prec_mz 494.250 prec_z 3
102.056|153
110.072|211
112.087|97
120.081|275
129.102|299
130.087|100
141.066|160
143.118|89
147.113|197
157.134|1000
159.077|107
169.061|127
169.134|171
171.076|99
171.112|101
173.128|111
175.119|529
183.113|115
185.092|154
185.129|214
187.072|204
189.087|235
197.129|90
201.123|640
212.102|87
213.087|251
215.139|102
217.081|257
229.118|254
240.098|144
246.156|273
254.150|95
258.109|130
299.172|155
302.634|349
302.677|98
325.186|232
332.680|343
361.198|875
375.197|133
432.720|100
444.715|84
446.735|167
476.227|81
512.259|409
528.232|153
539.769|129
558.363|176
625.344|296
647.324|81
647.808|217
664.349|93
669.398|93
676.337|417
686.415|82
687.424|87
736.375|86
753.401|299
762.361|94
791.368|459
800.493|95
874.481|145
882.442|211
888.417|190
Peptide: EGAIDLEQLHEAR
Chance of being right: 99%
Alternative assignments: none found
Modified residues: none | Molecular formula: C62H101N19O23 | Theoretical neutral mass: 1479.7318 Da | Backbone bonds with an ion: 9 of 12 | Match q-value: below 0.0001 | Species: Echinococcus multilocularis | Stretches of unproven order: E1-G2, I4-L6
Interpreted peaks: 102.056 a1; 110.072 imm(H); 112.087 imm(R-NH3); 159.077 a2; 169.061 b2-H2O; 175.119 y1; 187.072 b2; 240.098 b3-H2O; 246.156 y2; 258.109 b3; 375.197 y3; 432.720 y7-H2O 2+; 512.259 y4; 625.344 y5; 736.375 y6-NH3; 753.401 y6; 882.442 y7

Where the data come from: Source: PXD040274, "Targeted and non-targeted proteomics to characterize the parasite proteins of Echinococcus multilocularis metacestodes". The sample material stems from Echinococcus multilocularis. The study characterises the proteome of in vitro grown Echinococcus multilocularis metacestodes, comparing vesicle tissue, vesicle fluid and conditioned culture medium, plus vesicle fluid from infected mice, and uses targeted proteomics to follow uptake of HA-tagged antigen B subunits. The peptides result from digestion with trypsin. These are HCD spectra.